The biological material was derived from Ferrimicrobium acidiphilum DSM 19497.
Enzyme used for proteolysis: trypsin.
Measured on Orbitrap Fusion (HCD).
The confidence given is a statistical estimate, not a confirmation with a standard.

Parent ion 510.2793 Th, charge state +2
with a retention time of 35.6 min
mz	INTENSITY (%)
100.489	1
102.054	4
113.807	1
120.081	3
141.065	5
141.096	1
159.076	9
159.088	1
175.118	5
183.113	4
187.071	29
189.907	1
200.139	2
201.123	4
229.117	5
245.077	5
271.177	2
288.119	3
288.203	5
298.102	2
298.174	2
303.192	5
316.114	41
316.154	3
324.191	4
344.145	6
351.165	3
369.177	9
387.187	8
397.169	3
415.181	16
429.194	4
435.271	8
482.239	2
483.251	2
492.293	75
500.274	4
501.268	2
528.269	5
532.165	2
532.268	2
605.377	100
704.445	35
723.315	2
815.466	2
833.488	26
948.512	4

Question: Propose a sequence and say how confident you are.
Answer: AN[Deamidated]EVLGFLR
Match confidence: 99%

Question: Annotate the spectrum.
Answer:
ion	m/z
imm E	102.05
imm F	120.08
a2	159.08
y1	175.12
b2	187.07
int. EV-28	201.12
int. EV	229.12
int. N[Deamidated]E	245.08
y2-17	271.18
a3	288.12
y2	288.20
b3-18	298.10
y5(2+)	303.19
b3	316.11
int. N[Deamidated]EV	344.15
a4	387.19
b4-18	397.17
b4	415.18
y3	435.27
y4	492.29
a5	500.27
b5	528.27
y5	605.38
y6	704.45
y7	833.49
y8	948.51

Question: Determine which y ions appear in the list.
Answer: y1, y2, y3, y4, y5, y6, y7 and y8.

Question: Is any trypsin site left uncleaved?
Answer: No, none.

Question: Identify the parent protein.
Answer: Methionine--tRNA ligase (metG, A0A0D8FYT4), residues 187 to 195.